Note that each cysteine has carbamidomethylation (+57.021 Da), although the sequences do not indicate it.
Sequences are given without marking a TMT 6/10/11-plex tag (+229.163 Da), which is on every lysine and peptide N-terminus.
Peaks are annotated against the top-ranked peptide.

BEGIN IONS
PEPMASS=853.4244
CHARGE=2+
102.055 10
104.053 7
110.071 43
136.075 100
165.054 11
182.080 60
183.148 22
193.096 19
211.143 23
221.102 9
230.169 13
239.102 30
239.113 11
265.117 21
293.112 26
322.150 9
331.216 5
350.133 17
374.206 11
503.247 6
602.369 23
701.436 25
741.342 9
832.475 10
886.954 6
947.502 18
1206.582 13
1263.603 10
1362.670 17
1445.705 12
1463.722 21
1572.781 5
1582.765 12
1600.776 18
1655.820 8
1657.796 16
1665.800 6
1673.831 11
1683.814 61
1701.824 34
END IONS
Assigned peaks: {"H immonium": 110.071, "b5": 701.436, "b4": 602.369, "b7": 947.502, "b12": 1362.670, "b10": 1206.582, "tag ion": 230.169, "y2-H2O": 239.113, "b11": 1263.603, "b6": 832.475, "y1-H2O": 102.055, "M immonium": 104.053, "b1": 331.216}
Top hit: TTGIVMDSGDGVSHT (90%)
Modified residues: only the fixed ones; Chemical formula: C67[13C]4H117N18[15N]O27S; Theoretical neutral mass: 1704.8192 Da; Bond coverage: 8 of 14; Source protein: Actin (NEMVEDRAFT_v1g210933, A7SEA7); Measured neutral mass: 1704.834 Da; Termini: one end was not made by the enzyme; Order taken from the database: T2-I4, S8-D10, S13-T15

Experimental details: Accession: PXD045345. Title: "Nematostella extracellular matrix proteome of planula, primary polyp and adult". Sampled organism(s): Nematostella vectensis. Sample conditions: material: decellularized mesoglea (extracellular matrix). Proteolysis was carried out with trypsin. Note that the instrument was Q Exactive.